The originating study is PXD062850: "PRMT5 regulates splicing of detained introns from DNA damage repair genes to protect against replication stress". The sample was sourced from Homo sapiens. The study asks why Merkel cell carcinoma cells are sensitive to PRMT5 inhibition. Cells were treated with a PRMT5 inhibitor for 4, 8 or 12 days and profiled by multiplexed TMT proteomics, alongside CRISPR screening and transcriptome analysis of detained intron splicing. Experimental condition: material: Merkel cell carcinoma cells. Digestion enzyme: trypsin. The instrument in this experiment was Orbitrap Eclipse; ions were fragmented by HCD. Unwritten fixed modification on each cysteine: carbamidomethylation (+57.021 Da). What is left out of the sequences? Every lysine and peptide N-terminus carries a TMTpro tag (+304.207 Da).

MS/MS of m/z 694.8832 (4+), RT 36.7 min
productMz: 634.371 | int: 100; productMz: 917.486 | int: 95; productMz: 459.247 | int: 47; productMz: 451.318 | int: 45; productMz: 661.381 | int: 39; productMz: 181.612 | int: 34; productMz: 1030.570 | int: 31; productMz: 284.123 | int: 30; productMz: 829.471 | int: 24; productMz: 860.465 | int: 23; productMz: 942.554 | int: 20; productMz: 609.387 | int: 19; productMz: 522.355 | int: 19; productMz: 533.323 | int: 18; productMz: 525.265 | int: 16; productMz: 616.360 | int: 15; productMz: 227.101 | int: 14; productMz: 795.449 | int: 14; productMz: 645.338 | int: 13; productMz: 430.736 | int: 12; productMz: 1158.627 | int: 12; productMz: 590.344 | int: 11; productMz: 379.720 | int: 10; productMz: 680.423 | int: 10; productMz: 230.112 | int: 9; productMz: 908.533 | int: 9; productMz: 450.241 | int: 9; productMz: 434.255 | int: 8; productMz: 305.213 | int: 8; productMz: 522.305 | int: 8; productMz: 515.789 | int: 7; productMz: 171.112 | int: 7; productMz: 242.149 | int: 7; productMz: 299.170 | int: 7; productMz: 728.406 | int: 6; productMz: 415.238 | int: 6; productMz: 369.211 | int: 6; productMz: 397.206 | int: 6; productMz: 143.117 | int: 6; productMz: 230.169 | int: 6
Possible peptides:
  PTSAPAITQGQVAEGGVLDASAK: 90%
Mods: only the fixed ones
Chemical formula: C108[13C]14H204N28[15N]4O40
Calculated mass: 2775.5264 Da
Error: -8.2 ppm
Cleavages seen: 10 of 22
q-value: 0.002
Protein's organism: Homo sapiens
Order taken from the database: P1-S3, P5-A6, T8-V17
Matched peaks:
230.112 ASA internal
299.170 QVA internal
305.213 whole tag
451.318 y1
522.355 y2
590.344 b3
609.387 y3
661.381 b4
680.423 y4
795.449 y5
829.471 b6
908.533 y6
942.554 b7